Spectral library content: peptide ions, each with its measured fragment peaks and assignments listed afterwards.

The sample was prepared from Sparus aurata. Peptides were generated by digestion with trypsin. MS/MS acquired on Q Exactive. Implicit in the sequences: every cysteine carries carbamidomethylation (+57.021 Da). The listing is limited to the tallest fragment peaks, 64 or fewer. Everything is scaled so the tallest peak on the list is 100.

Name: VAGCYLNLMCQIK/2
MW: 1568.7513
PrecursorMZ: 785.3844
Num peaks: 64
110.071 69
115.086 11
120.080 58
129.102 59 y1-H2O
130.086 27 y1-NH3
133.042 14 Imm-C(cam)
136.075 54 Imm-Y
141.101 16
143.117 17 a2
147.112 45 y1
155.080 16
157.096 11
159.090 14
169.096 17
169.132 45
171.112 18 b2
173.127 41
175.118 36
183.111 11
183.148 15
185.091 13
185.127 11
195.075 10
197.127 30
199.179 10
201.122 28
211.143 11
212.102 10
213.086 12
215.138 14
217.080 10
226.117 15
228.133 17 b3
229.117 10
230.112 12
240.133 12
242.148 10
253.092 11
266.148 9
289.095 14
297.154 10
320.169 11
338.180 21
453.207 16
524.243 14
548.284 14 y4
562.314 10
614.323 16
637.328 9
679.321 11 y5
685.854 44
703.370 10
735.884 100
792.405 13 y6
896.423 13
906.448 20 y7
934.497 17
1019.532 11 y8
1092.538 23
1118.616 15
1182.594 12 y9
1217.573 10
1233.647 17
1373.711 50
Probability correct: 0.99

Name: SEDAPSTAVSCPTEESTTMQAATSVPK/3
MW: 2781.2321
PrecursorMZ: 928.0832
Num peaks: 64
196.453 9
199.107 8 PT internal
200.138 6
215.137 8
217.081 21 b2
226.153 8 y2-H2O
230.094 6 CP-CO internal
244.164 100 y2
248.069 8 SC internal
258.089 20 CP internal
258.143 6 AVS internal
268.127 7 PST-H2O internal
282.890 6
286.138 7 PST internal
328.148 8 PTE internal
332.107 56 b3
339.164 6
343.232 13 y3
345.223 6
357.175 17 APST internal
403.144 22 b4
421.151 9
430.263 8 y4
442.014 7
456.243 18 PSTAV internal
457.190 18 PTEE internal
487.259 9
531.311 17 y5
543.273 6 PSTAVS internal
563.256 7
571.389 7
602.348 14 y6
673.384 19 y7
685.292 8
688.276 6 b7
704.309 6
711.374 8
723.286 6
741.302 9 b8-H2O
759.309 19 b8
784.414 6 y8-NH3
801.440 25 y8
806.333 28
830.891 5 y16-NH3++
839.401 13 y16++
840.372 7 b9-H2O
858.379 18 b9
876.392 8
910.529 21
915.487 6
932.478 23 y9
1005.431 9
1033.527 17 y10
1087.430 7 b11-H2O
1105.436 8 b11
1134.574 11 y11
1191.520 10
1221.609 15 y12
1350.653 10 y13
1355.584 9
1377.513 6
1611.659 7
1677.785 13 y16
1768.202 7
Probability correct: 0.99